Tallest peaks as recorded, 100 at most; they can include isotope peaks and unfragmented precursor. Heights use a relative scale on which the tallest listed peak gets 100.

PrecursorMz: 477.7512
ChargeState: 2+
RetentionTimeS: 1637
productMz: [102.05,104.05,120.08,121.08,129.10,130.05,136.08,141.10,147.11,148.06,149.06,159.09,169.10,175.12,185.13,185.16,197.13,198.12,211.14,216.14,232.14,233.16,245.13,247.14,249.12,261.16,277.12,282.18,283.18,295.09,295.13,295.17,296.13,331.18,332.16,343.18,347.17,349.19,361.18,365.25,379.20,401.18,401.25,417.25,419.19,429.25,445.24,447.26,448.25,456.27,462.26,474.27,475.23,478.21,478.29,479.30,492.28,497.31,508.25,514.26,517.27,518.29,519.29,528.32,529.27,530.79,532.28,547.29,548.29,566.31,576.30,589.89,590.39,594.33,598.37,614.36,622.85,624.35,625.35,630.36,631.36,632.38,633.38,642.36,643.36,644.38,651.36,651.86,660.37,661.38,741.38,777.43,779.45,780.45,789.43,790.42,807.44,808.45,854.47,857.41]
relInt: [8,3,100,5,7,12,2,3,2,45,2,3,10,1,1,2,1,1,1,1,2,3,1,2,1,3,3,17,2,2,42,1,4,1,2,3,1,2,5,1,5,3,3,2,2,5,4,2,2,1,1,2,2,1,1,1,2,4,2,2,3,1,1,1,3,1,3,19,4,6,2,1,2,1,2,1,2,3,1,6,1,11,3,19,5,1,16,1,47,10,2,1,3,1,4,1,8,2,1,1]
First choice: KSYPALFE
Match confidence: high
Modifications: none
Elemental formula: C46H67N9O13
Monoisotopic mass: 953.4858 Da
Matched intensity: 75%
Bond coverage: 5 of 7
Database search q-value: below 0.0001
From protein: Phosphoenolpyruvate-protein phosphotransferase (Amuc_1756, B2UML8)
Organism: Akkermansia muciniphila
Assigned peaks: 102.05 E immonium, 120.08 F immonium, 121.08 F immonium iso1, 130.05 y1-H2O, 136.08 Y immonium, 141.10 PA-CO internal, 148.06 y1, 149.06 y1 iso1, 169.10 PA internal, 185.13 AL internal, 198.12 b2-H2O, 216.14 b2, 277.12 y2-H2O, 282.18 PAL internal, 283.18 PAL internal iso1, 295.13 y2, 296.13 y2 iso1, 332.16 YPA internal, 361.18 b3-H2O, 379.20 b3, 419.19 SYPA internal, 429.25 PALF internal, 519.29 a5, 529.27 b5-H2O, 547.29 b5, 548.29 b5 iso1, 576.30 y5, 632.38 a6, 633.38 a6 iso1, 642.36 b6-H2O, 643.36 b6-H2O iso1, 660.37 b6, 661.38 b6 iso1, 779.45 a7, 780.45 a7 iso1, 789.43 b7-H2O, 790.42 b7-NH3, 807.44 b7, 808.45 b7 iso1

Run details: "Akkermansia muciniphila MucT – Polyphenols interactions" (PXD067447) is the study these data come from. Material from Akkermansia muciniphila ATCC BAA-835 was analysed. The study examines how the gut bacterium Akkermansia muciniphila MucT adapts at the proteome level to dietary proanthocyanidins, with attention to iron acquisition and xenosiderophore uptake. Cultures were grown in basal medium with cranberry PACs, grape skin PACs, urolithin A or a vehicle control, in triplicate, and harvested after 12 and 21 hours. Sample details: strain: MucT (ATCC BAA-835); material: cells; medium: basal medium; treatment: vehicle control; time: 21 h. The digesting enzyme was trypsin. The instrument in this experiment was Orbitrap Exploris 480; ions were fragmented by HCD.